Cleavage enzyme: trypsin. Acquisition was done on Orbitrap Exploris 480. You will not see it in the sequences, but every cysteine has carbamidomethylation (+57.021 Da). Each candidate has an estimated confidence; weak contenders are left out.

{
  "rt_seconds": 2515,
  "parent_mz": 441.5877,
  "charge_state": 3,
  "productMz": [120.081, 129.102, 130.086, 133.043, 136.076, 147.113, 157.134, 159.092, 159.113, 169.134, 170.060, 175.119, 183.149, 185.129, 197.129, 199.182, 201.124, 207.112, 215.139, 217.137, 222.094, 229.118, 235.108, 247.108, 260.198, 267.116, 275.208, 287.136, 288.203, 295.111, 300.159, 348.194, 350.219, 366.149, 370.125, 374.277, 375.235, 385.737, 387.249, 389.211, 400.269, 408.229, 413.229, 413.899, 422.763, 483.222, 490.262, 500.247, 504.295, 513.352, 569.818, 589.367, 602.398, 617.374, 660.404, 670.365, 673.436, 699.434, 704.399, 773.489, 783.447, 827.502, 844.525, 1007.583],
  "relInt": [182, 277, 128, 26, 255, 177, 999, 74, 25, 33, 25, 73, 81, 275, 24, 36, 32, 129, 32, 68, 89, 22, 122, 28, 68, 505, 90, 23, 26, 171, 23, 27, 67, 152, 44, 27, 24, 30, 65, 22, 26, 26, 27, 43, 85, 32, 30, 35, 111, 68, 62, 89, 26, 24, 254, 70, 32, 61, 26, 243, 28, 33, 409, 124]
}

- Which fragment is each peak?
  147.113 [y1], 275.208 [y2], 374.277 [y3], 589.367 [y5], 660.404 [y6], 773.489 [y7], 387.249 [y7^2+], 844.525 [y8], 422.763 [y8^2+], 1007.583 [y9], 504.295 [y9^2+], 569.818 [y10^2+], 185.129 [b2], 129.102 [y1-H2O], 130.086 [y1-NH3], 827.502 [y8-NH3], 157.134 [a2], 201.124 [int. TV], 207.112 [int. YA-CO], 235.108 [int. YA], 267.116 [int. MY-CO], 287.136 [int. ANT], 295.111 [int. MY], 348.194 [int. YAL], 366.149 [int. MYA], 136.076 [immonium Y]

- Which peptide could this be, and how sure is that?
  AIMYALANTVKK (prob. 0.99)